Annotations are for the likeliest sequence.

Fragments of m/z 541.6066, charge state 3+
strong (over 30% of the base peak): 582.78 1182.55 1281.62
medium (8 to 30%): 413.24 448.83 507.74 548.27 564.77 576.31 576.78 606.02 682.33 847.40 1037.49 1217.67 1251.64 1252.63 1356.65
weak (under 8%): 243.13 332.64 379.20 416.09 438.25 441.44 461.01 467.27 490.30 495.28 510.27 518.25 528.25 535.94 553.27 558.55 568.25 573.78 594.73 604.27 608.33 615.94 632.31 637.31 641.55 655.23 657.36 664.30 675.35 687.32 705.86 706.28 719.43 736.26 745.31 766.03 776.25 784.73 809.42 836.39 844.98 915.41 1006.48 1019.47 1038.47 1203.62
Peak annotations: no ion series assigned
Shortlist: no reliable match
Precursor neutral mass: 1621.798 Da

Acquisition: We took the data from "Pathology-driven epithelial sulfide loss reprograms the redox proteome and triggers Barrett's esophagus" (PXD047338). The specimen is from Homo sapiens. Recorded for this sample: material: esophageal biopsy. Proteins were subjected to digestion with trypsin. Acquisition was done on timsTOF Pro 2.